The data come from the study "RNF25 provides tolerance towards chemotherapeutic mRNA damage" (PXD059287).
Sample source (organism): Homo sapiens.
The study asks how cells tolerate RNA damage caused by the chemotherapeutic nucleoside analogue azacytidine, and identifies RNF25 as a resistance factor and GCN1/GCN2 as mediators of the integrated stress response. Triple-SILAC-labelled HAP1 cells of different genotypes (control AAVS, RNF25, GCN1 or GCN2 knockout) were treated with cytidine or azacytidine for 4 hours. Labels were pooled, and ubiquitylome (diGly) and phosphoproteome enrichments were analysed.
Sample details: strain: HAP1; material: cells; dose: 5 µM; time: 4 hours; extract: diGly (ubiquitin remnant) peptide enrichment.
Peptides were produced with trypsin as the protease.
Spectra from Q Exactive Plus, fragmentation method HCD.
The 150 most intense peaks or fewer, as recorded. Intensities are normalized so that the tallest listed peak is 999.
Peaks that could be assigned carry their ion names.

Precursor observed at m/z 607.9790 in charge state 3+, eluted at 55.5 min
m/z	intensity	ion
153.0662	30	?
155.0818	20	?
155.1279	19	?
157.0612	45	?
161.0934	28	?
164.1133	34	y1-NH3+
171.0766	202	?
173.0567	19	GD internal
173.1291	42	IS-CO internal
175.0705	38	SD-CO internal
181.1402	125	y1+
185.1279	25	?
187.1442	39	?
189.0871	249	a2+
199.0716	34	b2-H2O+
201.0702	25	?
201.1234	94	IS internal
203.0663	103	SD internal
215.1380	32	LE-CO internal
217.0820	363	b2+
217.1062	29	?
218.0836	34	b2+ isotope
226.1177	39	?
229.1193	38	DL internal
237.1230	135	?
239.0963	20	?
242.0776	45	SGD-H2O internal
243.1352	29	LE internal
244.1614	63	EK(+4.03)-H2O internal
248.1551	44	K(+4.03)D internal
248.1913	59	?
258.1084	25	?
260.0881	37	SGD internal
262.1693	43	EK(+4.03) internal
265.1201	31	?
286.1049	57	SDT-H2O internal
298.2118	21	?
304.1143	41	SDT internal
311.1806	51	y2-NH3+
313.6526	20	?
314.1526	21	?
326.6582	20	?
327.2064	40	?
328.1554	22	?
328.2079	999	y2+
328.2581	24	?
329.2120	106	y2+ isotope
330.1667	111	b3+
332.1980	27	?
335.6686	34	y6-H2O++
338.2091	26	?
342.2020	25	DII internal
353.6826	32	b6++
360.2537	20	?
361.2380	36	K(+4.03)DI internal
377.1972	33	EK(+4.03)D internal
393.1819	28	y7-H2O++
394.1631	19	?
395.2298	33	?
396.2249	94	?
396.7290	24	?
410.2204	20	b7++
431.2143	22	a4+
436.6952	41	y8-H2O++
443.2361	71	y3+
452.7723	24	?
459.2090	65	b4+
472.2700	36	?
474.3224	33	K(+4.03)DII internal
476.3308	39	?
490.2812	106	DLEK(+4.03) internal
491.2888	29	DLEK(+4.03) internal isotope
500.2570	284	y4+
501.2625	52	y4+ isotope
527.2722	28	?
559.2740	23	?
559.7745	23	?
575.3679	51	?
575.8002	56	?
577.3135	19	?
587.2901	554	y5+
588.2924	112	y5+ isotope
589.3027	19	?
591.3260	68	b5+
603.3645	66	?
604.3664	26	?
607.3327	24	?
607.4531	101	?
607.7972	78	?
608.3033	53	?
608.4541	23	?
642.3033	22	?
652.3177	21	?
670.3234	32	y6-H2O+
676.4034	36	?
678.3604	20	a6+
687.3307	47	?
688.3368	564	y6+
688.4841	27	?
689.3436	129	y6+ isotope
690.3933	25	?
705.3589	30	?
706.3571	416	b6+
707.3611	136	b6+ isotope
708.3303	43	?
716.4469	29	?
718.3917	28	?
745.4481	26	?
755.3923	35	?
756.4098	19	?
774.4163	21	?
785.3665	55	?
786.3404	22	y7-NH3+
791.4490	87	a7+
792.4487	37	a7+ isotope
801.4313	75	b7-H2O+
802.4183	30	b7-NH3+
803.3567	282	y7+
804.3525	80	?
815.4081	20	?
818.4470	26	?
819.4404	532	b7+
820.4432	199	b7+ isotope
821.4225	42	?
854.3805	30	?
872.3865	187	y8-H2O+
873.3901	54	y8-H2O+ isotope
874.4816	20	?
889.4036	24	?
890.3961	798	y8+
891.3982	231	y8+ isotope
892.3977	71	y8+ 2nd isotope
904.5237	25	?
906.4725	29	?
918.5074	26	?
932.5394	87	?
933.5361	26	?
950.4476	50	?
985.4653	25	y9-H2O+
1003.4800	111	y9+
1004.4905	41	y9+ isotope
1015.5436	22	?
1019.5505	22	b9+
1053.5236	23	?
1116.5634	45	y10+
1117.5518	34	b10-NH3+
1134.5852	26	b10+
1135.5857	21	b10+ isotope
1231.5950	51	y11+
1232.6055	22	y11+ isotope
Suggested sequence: TDLEK(+4.03)DIISDTSGDFR(+6.02)
Reliability: high
Molecular formula: C70[13C]6H118[2H]4N20O31 | Error: +6.3 ppm | Matched intensity: 75% | Bonds covered: 14 of 15 | Precursor neutral mass: 1820.915 Da | Stretches of unproven order: T1-D2